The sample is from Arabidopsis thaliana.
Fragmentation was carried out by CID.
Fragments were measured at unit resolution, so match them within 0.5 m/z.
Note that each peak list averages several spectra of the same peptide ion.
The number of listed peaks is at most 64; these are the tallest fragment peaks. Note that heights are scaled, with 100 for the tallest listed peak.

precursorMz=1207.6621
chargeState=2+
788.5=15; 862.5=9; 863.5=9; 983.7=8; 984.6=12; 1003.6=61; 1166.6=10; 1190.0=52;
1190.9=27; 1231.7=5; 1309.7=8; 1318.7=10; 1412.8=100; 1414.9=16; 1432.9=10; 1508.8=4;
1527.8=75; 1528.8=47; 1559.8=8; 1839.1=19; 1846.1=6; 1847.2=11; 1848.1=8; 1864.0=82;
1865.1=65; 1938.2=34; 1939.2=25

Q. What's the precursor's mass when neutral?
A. With 1.00728 as the proton mass, (m/z − 1.00728) × 2 = 2413.310 Da.

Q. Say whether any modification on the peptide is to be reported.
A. Yes, this peptide carries an iTRAQ 8-plex tag on the N-terminus and an iTRAQ 8-plex tag on K3.

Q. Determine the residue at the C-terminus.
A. Arginine, i.e. R.

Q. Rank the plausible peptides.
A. (itraq8)-MDK(itraq8)NSIDDVVLVGGSTR - very high, 99%

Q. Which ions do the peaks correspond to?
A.
  788.5 y8
  1864.0 y15
  983.7 b3
  1412.8 b7
  1527.8 b8
  863.5 b10^2+
  1839.1 b11
  1938.2 b12
  984.6 y10-H2O
  1846.1 y15-H2O
  1166.6 b5-H2O
  1528.8 b8 iso1
  1865.1 y15 iso1
  1939.2 b12 iso1